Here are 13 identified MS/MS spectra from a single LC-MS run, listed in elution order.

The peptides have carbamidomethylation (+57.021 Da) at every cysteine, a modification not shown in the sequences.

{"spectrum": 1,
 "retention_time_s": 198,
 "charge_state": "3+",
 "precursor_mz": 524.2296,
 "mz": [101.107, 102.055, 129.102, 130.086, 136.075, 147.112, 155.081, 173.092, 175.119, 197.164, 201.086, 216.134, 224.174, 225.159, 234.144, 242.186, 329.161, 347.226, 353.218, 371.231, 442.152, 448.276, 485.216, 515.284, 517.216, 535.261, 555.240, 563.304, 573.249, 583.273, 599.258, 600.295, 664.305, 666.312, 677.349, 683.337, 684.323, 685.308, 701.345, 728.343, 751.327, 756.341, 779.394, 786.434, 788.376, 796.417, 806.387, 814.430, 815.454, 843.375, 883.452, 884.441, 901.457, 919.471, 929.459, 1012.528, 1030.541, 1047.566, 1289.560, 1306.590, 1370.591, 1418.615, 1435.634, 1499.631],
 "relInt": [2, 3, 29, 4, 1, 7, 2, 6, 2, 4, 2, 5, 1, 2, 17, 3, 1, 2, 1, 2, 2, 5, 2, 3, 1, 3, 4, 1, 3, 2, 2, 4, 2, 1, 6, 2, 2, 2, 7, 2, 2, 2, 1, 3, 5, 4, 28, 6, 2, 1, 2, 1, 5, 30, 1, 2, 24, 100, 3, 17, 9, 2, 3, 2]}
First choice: AECRPAASENYM[Oxidation]R
Est. probability: 90%
Next best: none in contention
Calculated monoisotopic mass: 1569.6664 Da
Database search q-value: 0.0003
Observed mass: 1569.667 Da
Interpreted peaks:
102.055,Imm-E
136.075,Imm-Y
173.092,a2
175.119,y1
201.086,b2
485.216,y3
517.216,b4
535.261,y4-CH4SO
599.258,y4
664.305,y5-CH4SO
685.308,b6
756.341,b7
843.375,b8
1306.590,y11-CH4SO
1370.591,y11
1435.634,y12-CH4SO
1499.631,y12
Further peaks fit a co-eluting peptide: KLENDTISK, 2+, precursor 524.29. Ions: y1 147.112, y2 234.144, b2 242.186, y3 347.226, y4 448.276, y5 563.304, b5 600.295, y6 677.349, b6 701.345, y7 806.387, b7 814.430, b8 901.457, y8 919.471

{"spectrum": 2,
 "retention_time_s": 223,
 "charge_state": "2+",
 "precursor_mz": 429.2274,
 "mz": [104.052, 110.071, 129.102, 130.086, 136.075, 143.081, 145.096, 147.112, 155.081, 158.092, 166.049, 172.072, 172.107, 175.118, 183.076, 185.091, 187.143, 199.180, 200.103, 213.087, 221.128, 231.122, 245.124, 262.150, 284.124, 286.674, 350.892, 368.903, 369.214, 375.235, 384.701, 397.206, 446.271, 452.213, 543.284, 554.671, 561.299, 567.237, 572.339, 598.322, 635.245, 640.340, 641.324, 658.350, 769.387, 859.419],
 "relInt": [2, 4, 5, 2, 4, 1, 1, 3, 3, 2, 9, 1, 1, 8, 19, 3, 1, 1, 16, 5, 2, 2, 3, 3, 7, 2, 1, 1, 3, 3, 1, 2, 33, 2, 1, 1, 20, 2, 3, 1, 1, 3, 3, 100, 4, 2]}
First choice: AQPDAISR
Est. probability: 99%
Next best: none in contention
Calculated monoisotopic mass: 856.4403 Da
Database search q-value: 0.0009
Observed mass: 856.440 Da
Interpreted peaks:
158.092,y1-NH3
172.107,a2
175.118,y1
183.076,b2-NH3
185.091,internal-PD-CO
200.103,b2
213.087,internal-PD
245.124,y2-NH3
262.150,y2
284.124,internal-PDA
375.235,y3
384.701,y7-H2O^2
397.206,internal-PDAI
446.271,y4
543.284,y5-H2O
561.299,y5
640.340,y6-H2O
641.324,y6-NH3
658.350,y6
769.387,y7-NH3

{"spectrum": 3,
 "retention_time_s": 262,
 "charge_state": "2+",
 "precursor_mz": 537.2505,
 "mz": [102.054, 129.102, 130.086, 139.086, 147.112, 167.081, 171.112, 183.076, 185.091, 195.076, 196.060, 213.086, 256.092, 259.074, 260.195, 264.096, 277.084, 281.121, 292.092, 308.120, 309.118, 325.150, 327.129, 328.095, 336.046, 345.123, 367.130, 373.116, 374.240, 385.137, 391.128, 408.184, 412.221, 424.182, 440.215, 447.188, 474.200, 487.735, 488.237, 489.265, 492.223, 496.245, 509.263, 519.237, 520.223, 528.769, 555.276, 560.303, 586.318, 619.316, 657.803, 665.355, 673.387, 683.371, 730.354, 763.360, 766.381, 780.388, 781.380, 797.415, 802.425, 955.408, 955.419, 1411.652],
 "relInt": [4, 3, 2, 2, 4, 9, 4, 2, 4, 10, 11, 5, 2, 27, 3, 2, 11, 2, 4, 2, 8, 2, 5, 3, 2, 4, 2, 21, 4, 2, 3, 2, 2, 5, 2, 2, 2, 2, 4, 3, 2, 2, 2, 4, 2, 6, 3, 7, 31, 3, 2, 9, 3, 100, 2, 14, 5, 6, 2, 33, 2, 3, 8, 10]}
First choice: EM[Oxidation]NPPDNIK
Est. probability: 99%
Next best: none in contention
Calculated monoisotopic mass: 1072.4859 Da
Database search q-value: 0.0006
Observed mass: 1072.486 Da
Interpreted peaks:
102.054,a1
129.102,y1-H2O
130.086,y1-NH3
147.112,y1
213.086,b2-CH4SO
259.074,b2-H2O
260.195,y2
277.084,b2
327.129,b3-CH4SO
373.116,b3-H2O
374.240,y3
391.128,b3
424.182,b4-CH4SO
440.215,internal-PDNI
489.265,y4
586.318,y5
665.355,y6-H2O
683.371,y6
780.388,y7-NH3
797.415,y7

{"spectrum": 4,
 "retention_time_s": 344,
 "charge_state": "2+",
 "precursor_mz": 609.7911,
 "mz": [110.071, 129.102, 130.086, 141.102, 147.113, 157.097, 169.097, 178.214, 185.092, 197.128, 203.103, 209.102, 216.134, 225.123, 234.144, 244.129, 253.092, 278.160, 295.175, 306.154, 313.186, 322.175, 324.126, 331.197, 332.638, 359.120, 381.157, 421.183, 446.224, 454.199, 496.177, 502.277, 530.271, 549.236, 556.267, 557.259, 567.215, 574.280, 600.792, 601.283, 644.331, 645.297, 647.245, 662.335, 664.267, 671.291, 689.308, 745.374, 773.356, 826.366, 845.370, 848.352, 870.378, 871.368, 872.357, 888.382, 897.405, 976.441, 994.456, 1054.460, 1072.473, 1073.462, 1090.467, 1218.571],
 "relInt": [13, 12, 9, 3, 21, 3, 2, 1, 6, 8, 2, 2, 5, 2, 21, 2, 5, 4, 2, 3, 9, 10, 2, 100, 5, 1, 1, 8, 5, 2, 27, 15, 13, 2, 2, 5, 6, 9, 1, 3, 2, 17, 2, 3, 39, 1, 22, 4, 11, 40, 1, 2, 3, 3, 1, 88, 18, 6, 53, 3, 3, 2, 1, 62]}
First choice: [Gln->pyro-Glu]-QLPAHDQDPSK
Est. probability: 99%
Next best: none in contention
Calculated monoisotopic mass: 1217.5677 Da
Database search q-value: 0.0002
Observed mass: 1217.568 Da
Interpreted peaks:
110.071,Imm-H
129.102,y1-H2O
130.086,y1-NH3
141.102,internal-PA-CO
147.113,y1
157.097,internal-PS-CO
169.097,internal-PA
185.092,internal-PS
197.128,a2
209.102,internal-AH
216.134,y2-H2O
225.123,b2
234.144,y2
253.092,internal-HD
306.154,internal-PAH
313.186,y3-H2O
322.175,b3
331.197,y3
359.120,internal-DQD
421.183,internal-PAHD
446.224,y4
496.177,internal-HDQD
502.277,a5
530.271,b5
556.267,y5-H2O
557.259,y5-NH3
574.280,y5
645.297,b6
664.267,internal-PAHDQD
671.291,y6-H2O
689.308,y6
773.356,b7
826.366,y7
870.378,b8-H2O
888.382,b8
897.405,y8
976.441,y9-H2O
994.456,y9
1054.460,b10-H2O
1072.473,b10
1218.571,parent

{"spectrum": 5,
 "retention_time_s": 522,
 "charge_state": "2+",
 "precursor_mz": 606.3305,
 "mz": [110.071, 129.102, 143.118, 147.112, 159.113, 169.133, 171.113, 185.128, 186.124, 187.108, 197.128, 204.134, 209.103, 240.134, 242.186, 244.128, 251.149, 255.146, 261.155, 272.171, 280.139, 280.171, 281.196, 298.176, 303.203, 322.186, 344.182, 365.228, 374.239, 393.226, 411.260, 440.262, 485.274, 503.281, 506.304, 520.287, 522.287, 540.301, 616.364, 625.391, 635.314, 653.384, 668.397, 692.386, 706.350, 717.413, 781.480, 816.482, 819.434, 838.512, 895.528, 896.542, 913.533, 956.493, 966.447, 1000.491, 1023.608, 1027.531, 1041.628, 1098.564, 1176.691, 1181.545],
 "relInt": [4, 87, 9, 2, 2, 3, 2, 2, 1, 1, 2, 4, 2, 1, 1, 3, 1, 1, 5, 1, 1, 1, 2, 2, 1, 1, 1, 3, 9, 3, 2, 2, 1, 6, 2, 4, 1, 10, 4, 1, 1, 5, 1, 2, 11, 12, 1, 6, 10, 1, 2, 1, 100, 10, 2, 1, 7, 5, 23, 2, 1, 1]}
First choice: IAAHLADFTPR
Est. probability: 90%
Next best: none in contention
Calculated monoisotopic mass: 1210.6459 Da
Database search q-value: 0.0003
Observed mass: 1210.646 Da
Interpreted peaks:
110.071,Imm-H
185.128,b2
255.146,y2-NH3
272.171,y2
280.171,b6-H2O^2
365.228,a4
393.226,b4
506.304,b5
520.287,y4
635.314,y5
706.350,y6
819.434,y7
956.493,y8
1027.531,y9
1098.564,y10

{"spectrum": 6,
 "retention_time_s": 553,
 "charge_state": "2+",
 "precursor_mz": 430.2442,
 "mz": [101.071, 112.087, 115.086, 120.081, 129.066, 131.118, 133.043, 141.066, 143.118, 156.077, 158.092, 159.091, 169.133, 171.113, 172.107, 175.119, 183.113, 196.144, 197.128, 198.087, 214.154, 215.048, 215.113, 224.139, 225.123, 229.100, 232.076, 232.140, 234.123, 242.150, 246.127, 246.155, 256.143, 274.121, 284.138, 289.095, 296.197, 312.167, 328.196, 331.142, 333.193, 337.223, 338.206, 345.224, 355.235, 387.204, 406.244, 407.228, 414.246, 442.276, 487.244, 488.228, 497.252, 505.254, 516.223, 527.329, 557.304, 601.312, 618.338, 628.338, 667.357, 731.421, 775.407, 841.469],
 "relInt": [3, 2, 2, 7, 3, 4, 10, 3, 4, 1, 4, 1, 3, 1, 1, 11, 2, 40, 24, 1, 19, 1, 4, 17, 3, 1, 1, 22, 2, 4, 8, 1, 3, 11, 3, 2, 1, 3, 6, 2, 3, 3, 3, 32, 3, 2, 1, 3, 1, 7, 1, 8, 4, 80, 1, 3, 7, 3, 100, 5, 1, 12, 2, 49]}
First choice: QLLCLGR
Est. probability: 98%
Next best: none in contention
Calculated monoisotopic mass: 858.4746 Da
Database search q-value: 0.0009
Observed mass: 858.474 Da
Interpreted peaks:
101.071,a1
112.087,Imm-R-NH3
133.043,Imm-C(cam)
143.118,internal-LG-CO
158.092,y1-NH3
171.113,internal-LG
175.119,y1
214.154,a2
215.113,y2-NH3
224.139,b2-H2O
225.123,b2-NH3
232.140,y2
242.150,b2
246.127,internal-LC-CO
274.121,internal-LC
328.196,y3-NH3
331.142,internal-CLG
337.223,b3-H2O
338.206,b3-NH3
345.224,y3
355.235,b3
387.204,internal-LLC
487.244,y4-H2O
488.228,y4-NH3
497.252,b4-H2O
505.254,y4
601.312,y5-NH3
618.338,y5
667.357,b6-H2O
731.421,y6

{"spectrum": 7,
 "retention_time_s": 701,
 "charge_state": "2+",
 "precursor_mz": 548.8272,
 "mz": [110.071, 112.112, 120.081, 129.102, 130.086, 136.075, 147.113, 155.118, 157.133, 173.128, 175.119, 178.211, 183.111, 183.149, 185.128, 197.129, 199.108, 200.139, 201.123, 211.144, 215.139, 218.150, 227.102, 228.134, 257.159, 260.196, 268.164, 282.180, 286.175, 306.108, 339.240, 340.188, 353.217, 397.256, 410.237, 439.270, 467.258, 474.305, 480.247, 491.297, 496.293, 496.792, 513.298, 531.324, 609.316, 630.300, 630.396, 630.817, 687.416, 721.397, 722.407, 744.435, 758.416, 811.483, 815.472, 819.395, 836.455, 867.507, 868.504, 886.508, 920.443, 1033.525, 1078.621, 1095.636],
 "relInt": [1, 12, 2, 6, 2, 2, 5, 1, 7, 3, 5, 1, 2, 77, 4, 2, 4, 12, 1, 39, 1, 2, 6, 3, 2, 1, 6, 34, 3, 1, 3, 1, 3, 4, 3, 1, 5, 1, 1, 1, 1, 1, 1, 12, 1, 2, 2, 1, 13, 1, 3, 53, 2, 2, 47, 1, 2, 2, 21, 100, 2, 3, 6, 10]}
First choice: LPAALQAASVR
Est. probability: 85%
Next best: none in contention
Calculated monoisotopic mass: 1095.6400 Da
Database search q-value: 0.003
Observed mass: 1095.640 Da
Interpreted peaks:
157.133,internal-AL-CO
175.119,y1
183.149,a2
185.128,internal-AL
211.144,b2
257.159,y2-NH3
282.180,b3
353.217,b4
744.435,y7
815.472,y8
868.504,y9-H2O
886.508,y9

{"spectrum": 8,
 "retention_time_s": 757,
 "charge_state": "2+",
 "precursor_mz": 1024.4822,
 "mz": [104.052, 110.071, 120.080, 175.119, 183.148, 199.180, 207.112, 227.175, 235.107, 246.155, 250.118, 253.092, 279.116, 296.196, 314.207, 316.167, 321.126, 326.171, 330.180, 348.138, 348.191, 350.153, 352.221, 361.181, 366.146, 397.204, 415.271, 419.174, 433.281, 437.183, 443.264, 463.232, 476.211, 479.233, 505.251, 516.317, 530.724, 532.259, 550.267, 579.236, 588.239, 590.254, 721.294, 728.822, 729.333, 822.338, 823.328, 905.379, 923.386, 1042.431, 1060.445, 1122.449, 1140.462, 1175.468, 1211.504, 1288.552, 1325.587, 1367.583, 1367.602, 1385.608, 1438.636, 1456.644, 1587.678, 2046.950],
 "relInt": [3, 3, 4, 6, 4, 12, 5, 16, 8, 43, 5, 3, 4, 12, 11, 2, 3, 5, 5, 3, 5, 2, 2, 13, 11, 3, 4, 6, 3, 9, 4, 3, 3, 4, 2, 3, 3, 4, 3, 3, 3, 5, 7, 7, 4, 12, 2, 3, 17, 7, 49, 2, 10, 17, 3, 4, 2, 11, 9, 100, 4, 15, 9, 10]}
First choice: LLSFMAPIDHTTMNDDAR
Est. probability: 99%
Next best: none in contention
Calculated monoisotopic mass: 2046.9503 Da
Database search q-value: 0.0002
Observed mass: 2046.950 Da
Interpreted peaks:
104.052,Imm-M
110.071,Imm-H
120.080,Imm-F
175.119,y1
199.180,a2
207.112,internal-SF-CO
227.175,b2
235.107,internal-SF
246.155,y2
253.092,internal-DH
279.116,internal-FM
296.196,b3-H2O
314.207,b3
326.171,internal-PID
330.180,internal-LSF-H2O
348.138,internal-SFM-H2O
348.191,internal-LSF
350.153,internal-FMA
361.181,y3
366.146,internal-SFM
397.204,internal-APID
437.183,internal-SFMA
443.264,b4-H2O
463.232,internal-PIDH
476.211,y4
479.233,internal-LSFM
530.724,y9^2
579.236,y10-H2O^2
588.239,y10^2
590.254,y5
721.294,y6
728.822,y13^2
822.338,y7
905.379,y8-H2O
923.386,y8
1042.431,y9-H2O
1060.445,y9
1175.468,y10
1288.552,y11
1367.602,y12-H2O
1385.608,y12
1438.636,y13-H2O
1456.644,y13
1587.678,y14

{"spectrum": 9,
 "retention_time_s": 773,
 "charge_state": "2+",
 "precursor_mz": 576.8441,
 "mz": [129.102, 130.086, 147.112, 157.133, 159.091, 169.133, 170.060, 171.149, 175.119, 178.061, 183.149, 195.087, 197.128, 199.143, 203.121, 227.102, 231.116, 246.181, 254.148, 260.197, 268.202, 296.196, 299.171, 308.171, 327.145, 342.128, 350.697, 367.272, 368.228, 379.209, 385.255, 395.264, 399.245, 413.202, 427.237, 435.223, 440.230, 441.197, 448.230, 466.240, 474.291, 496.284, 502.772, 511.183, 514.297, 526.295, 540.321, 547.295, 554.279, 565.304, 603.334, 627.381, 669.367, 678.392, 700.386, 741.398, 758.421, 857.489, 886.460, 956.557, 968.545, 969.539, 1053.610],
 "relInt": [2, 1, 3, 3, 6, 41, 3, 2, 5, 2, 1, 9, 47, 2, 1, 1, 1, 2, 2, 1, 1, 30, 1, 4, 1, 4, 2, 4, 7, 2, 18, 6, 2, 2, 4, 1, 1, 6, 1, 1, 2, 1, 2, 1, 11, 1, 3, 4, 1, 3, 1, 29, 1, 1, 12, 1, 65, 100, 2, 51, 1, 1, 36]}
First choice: VPVVMLEPIR
Est. probability: 99%
Next best: none in contention
Calculated monoisotopic mass: 1151.6737 Da
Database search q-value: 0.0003
Observed mass: 1151.674 Da
Interpreted peaks:
169.133,a2
171.149,internal-VV-CO
175.119,y1
197.128,b2
199.143,internal-VV
203.121,internal-VM-CO
227.102,internal-EP
231.116,internal-VM
268.202,a3
296.196,b3
367.272,a4
368.228,y3-NH3
385.255,y3
395.264,b4
427.237,internal-PVVM
496.284,y4-H2O
514.297,y4
540.321,internal-PVVML
627.381,y5
669.367,internal-PVVMLE
741.398,y6-NH3
758.421,y6
857.489,y7
956.557,y8
1053.610,y9

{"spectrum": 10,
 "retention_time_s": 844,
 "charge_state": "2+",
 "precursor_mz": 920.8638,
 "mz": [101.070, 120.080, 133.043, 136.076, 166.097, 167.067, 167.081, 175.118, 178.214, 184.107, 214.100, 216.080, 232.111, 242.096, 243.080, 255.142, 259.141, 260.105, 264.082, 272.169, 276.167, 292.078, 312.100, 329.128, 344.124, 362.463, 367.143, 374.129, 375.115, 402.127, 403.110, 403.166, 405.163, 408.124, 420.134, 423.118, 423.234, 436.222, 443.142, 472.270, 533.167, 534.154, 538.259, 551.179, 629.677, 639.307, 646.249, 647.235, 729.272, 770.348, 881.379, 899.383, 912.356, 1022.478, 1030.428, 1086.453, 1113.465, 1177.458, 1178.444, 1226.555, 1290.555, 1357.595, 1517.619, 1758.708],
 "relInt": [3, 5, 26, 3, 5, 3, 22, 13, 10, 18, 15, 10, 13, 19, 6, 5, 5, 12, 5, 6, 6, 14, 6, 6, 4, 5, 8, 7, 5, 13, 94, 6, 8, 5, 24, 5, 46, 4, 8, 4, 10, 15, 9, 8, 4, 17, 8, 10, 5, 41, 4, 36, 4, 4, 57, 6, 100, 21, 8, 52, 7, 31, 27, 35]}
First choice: QMCMIM[Oxidation]MEMTDFTR
Est. probability: 99%
Next best: none in contention
Calculated monoisotopic mass: 1839.7156 Da
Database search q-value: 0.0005
Observed mass: 1839.713 Da
Interpreted peaks:
101.070,a1
120.080,Imm-F
133.043,Imm-C(cam)
175.118,y1
232.111,a2
242.096,b2-H2O
243.080,b2-NH3
259.141,y2-NH3
260.105,b2
264.082,internal-MC-CO
276.167,y2
292.078,internal-MC
402.127,b3-H2O
403.110,b3-NH3
405.163,internal-CMI
408.124,internal-M[Oxidation]ME
420.134,b3
423.118,internal-MCM
423.234,y3
533.167,b4-H2O
534.154,b4-NH3
538.259,y4
551.179,b4
639.307,y5
646.249,b5-H2O
647.235,b5-NH3
770.348,y6
881.379,y7-H2O
899.383,y7
912.356,parent-NH3^2
1030.428,y8
1113.465,y9-CH4SO
1177.458,y9
1226.555,y10-CH4SO
1290.555,y10
1357.595,y11-CH4SO
1517.619,y12-CH4SO

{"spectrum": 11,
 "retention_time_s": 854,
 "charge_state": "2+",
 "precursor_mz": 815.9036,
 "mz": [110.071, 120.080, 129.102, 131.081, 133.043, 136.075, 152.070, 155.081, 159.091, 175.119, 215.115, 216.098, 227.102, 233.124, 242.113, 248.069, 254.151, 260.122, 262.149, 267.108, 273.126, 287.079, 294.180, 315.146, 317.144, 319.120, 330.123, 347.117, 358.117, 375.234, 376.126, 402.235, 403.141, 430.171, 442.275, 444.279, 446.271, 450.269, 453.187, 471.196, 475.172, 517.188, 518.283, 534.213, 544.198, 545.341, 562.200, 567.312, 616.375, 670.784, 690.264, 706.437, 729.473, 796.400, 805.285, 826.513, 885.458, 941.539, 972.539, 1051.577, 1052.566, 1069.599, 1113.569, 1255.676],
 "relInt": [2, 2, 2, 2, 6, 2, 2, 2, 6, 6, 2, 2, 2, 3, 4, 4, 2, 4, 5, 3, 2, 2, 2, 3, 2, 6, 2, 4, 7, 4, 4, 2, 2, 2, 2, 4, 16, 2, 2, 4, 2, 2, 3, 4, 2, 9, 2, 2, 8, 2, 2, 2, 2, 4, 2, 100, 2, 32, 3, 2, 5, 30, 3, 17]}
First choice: AGSCWQDPLAVALSR
Est. probability: 99%
Next best: none in contention
Calculated monoisotopic mass: 1629.7933 Da
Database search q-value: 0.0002
Observed mass: 1629.793 Da
Interpreted peaks:
133.043,Imm-C(cam)
159.091,Imm-W
175.119,y1
216.098,b3
248.069,internal-SC
262.149,y2
315.146,internal-WQ
319.120,internal-CW-CO
347.117,internal-CW
358.117,b4-H2O
375.234,y3
376.126,b4
430.171,internal-WQD
446.271,y4
475.172,internal-CWQ
534.213,a5
544.198,b5-H2O
545.341,y5
562.200,b5
616.375,y6
690.264,b6
805.285,b7
826.513,y8
941.539,y9
1051.577,y10-H2O
1052.566,y10-NH3
1069.599,y10
1255.676,y11

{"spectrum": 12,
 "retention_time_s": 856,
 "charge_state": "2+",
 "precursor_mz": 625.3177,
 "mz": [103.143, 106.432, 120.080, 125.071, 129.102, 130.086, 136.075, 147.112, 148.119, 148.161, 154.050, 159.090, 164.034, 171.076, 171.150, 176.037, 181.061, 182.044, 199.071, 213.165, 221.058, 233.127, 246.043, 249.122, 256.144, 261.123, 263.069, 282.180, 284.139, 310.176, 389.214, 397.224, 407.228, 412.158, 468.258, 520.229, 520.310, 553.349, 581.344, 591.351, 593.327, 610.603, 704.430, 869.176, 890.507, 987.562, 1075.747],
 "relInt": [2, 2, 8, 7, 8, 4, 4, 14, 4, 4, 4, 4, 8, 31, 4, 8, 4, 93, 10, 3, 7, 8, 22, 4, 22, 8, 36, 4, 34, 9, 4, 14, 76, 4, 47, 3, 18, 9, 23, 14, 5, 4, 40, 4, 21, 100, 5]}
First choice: DM[Oxidation]PWLALPYK
Est. probability: 99%
Next best: none in contention
Calculated monoisotopic mass: 1248.6213 Da
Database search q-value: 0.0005
Observed mass: 1248.621 Da
Interpreted peaks:
129.102,y1-H2O
130.086,y1-NH3
136.075,Imm-Y
147.112,y1
159.090,Imm-W
199.071,b2-CH4SO
233.127,internal-PY-CO
256.144,internal-PW-CO
261.123,internal-PY
263.069,b2
282.180,internal-ALP
284.139,internal-PW
310.176,y2
389.214,y3-H2O
397.224,internal-PWL
407.228,y3
468.258,internal-PWLA
520.310,y4
581.344,internal-PWLAL
591.351,y5
704.430,y6
890.507,y7
987.562,y8

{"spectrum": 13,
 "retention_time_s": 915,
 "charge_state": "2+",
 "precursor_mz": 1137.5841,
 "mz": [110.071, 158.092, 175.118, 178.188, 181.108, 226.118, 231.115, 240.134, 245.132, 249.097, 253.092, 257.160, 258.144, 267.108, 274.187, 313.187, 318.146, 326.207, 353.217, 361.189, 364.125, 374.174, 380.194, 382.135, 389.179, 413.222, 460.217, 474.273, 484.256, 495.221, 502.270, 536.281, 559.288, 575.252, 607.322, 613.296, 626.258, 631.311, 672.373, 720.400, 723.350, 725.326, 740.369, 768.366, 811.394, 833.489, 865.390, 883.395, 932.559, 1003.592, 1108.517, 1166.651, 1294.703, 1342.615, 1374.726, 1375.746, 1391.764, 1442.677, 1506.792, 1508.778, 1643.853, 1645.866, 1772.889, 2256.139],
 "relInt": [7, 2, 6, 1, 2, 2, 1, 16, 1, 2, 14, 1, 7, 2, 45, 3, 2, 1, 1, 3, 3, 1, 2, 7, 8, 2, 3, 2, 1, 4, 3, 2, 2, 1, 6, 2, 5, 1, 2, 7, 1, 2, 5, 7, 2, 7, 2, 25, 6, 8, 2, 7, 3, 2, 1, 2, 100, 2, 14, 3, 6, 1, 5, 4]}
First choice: ASVMLEHDPQYAVILAFDVR
Est. probability: 99%
Next best: none in contention
Calculated monoisotopic mass: 2273.1514 Da
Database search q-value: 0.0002
Observed mass: 2273.154 Da
Interpreted peaks:
110.071,Imm-H
158.092,y1-NH3
175.118,y1
226.118,internal-PQ
231.115,internal-VM
240.134,b3-H2O
245.132,internal-ML
249.097,internal-EH-H2O
253.092,internal-HD
257.160,y2-NH3
258.144,b3
267.108,internal-EH
274.187,y2
318.146,internal-SVM
361.189,a4
364.125,internal-EHD-H2O
374.174,internal-MLE
380.194,internal-LEH
382.135,internal-EHD
389.179,b4
460.217,internal-PQYA
474.273,a5
484.256,b5-H2O
495.221,internal-LEHD
502.270,b5
536.281,y4
559.288,internal-PQYAV
607.322,y5
613.296,b6-H2O
631.311,b6
672.373,internal-PQYAVI
720.400,y6
740.369,a7
768.366,b7
833.489,y7
865.390,b8-H2O
883.395,b8
932.559,y8
1003.592,y9
1108.517,b10
1166.651,y10
1294.703,y11
1342.615,b12
1374.726,y12-NH3
1391.764,y12
1506.792,y13
1643.853,y14
1772.889,y15

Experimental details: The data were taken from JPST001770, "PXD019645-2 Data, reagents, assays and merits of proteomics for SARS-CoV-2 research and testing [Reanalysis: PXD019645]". Proteolytic enzyme: trypsin. Which instrument? Orbitrap Fusion Lumos.